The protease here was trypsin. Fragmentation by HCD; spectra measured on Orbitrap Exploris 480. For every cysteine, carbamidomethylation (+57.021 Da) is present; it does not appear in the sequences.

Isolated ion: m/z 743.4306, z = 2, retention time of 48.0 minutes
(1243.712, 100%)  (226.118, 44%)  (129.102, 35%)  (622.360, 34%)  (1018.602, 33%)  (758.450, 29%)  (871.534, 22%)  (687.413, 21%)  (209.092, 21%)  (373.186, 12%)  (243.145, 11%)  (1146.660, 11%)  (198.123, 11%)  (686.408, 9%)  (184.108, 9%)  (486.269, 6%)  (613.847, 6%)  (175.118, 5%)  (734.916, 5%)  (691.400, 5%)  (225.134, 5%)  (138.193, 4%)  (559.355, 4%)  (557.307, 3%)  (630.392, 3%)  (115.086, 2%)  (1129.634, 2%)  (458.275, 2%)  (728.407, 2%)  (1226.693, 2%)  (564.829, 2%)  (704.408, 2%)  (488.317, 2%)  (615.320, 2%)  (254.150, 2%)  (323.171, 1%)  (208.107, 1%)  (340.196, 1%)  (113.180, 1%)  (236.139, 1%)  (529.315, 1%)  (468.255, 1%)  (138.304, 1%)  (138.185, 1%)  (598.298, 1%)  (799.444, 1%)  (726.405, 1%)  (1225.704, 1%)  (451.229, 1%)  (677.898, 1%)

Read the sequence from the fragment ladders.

Given a precursor m/z of 743.4306 and a charge of 2+, the neutral mass equals 1484.847 Da.

y ladder, read from the C-terminal end, beginning with water plus a proton (19.018):
y1 175.118: +156.100 = R
y? 488.317: +313.199 = residues not identified by this step
y? 559.355: +71.038 = A
y? 630.392: +71.037 = A
y? 687.413: +57.021 = G
y? 758.450: +71.037 = A
y? 871.534: +113.084 = L/I
y? 1018.602: +147.068 = F
y? 1146.660: +128.058 = Q
y? 1243.712: +97.052 = P
Interval from the last y ion to the full peptide (MH+): 242.14 = a gap consistent with E + L/I, or K + N

b ladder (N-terminus first), start = proton (1.007):
b2 243.145: +242.138 = a gap consistent with E + L/I, or K + N
b3 340.196: +97.051 = P
b4 468.255: +128.059 = Q
b5 615.320: +147.065 = F
b6 728.407: +113.087 = L/I
b7 799.444: +71.037 = A

These steps get as far as [gap 242.138]PQFLAGAA[gap 313.199]R, leaving the gaps open. L = Leu or Ile.

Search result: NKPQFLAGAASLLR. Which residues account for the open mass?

NK accounts for the 242.138 gap (calc. 242.138).
SLL accounts for the 313.199 gap (calc. 313.200).
The peptide's calculated mass is 1484.846 Da.

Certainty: almost certain
Assignments: {"y1": 175.118, "b2-H2O": 225.134, "b2-NH3": 226.118, "b2": 243.145, "b3-NH3": 323.171, "b3": 340.196, "int. PQF": 373.186, "b4-NH3": 451.229, "b4": 468.255, "int. PQFL": 486.269, "y4": 488.317, "int. PQFLA": 557.307, "y5": 559.355, "y11-H2O²⁺": 564.829, "b5-NH3": 598.298, "y12-NH3²⁺": 613.847, "b5": 615.320, "y12²⁺": 622.360, "y6": 630.392, "y13-NH3²⁺": 677.898, "y13²⁺": 686.408, "y7": 687.413, "b6": 728.407, "precursor-NH3²⁺": 734.916, "y8": 758.450, "b7": 799.444, "y9": 871.534, "y10": 1018.602, "y11-NH3": 1129.634, "y11": 1146.660, "y12-H2O": 1225.704, "y12-NH3": 1226.693, "y12": 1243.712}